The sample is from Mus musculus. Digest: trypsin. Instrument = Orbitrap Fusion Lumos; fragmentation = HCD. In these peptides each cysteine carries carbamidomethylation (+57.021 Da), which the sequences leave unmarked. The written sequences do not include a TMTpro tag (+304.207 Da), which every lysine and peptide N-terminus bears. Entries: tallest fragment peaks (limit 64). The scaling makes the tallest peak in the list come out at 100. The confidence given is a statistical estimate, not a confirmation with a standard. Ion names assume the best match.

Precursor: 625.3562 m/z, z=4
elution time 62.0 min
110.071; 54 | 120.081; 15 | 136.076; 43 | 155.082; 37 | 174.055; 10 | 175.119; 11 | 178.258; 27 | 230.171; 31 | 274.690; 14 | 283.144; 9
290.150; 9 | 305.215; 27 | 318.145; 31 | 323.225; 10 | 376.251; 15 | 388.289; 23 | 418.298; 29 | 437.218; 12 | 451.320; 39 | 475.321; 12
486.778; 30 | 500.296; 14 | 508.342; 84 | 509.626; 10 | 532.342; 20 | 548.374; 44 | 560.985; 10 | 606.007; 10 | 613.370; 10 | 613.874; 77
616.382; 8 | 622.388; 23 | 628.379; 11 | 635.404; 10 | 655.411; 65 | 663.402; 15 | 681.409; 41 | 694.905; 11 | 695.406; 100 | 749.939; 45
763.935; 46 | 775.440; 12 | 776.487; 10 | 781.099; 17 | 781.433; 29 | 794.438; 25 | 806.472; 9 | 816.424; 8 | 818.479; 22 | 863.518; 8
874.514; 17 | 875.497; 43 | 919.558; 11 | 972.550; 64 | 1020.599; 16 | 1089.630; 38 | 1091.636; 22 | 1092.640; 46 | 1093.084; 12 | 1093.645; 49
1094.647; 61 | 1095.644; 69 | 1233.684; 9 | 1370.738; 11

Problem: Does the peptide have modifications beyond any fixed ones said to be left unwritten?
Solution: Negative.

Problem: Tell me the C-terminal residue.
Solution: Lysine [K].

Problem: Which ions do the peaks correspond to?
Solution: 451.320 = y1 +K, 508.342 = y2 +G, 655.411 = y3 +F, 818.479 = y4 +Y, 875.497 = y5 +G, 972.550 = y6 +P, 486.778 = y6 2+, 418.298 = b1 +I, 532.342 = b2 +N, 794.438 = b4 +FD, 613.874 = b5 2+ +K, 695.406 = b6 2+ +Y, 763.935 = b7 2+ +H, 509.626 = b7 3+, 560.985 = b9 3+ +PG, 155.082 = internal PG, 318.145 = internal PGY, 110.071 = immonium H, 120.081 = immonium F, 136.076 = immonium Y, 305.215 = whole tag

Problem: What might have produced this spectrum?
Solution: INFDKYHPGYFGK [high, 99%]

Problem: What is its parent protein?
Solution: Large ribosomal subunit protein uL15 (Rpl27a, P14115), residues 43 to 55.

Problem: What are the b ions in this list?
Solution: b1, b2, b4, b5, b6, b7 and b9.